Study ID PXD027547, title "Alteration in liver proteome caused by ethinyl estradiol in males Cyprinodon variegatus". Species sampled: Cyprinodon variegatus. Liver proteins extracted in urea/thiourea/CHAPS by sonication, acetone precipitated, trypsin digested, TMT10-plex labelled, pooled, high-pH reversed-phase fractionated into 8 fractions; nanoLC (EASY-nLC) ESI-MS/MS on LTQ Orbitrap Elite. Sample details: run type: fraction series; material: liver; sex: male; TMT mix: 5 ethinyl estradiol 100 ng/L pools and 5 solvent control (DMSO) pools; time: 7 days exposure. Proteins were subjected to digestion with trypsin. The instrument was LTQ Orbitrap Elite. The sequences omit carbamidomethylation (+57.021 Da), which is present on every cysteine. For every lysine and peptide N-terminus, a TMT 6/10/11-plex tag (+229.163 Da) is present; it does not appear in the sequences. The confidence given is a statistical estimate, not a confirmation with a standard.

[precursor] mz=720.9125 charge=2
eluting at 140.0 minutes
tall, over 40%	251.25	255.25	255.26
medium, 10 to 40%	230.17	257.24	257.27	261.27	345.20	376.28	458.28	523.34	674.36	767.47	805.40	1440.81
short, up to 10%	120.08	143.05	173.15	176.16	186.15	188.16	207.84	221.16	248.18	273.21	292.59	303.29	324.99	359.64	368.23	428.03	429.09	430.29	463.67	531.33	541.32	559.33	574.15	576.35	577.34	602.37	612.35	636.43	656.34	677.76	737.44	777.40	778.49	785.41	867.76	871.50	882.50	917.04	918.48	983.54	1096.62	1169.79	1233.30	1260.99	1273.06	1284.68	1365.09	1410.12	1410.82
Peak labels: y1 +K at 376.28; y2 +F at 523.34; y3 +L at 636.43; y4 +M at 767.47; y5 +N[Deamidated] at 882.50; y6 +T at 983.54; y7 +L at 1096.62; b1 +D at 345.20; b2 +L at 458.28; b3 +T at 559.33; b4 +N[Deamidated] at 674.36; b5 +M at 805.40; b6 +L at 918.48; b3-H2O at 541.32; b4-H2O at 656.34; a2 at 430.29; a3 at 531.33; a5 at 777.40; prec at 1440.81; imm(F) at 120.08; intact tag at 230.17
Suggested sequence: DLTN[Deamidated]MLFK (99%)
PTMs: deamidation on N4
Precursor error: +0.3 ppm
Matched intensity: 37%
Cleavages seen: 7 of 7
Taxon: Cyprinodon variegatus
Precursor neutral mass: 1439.810 Da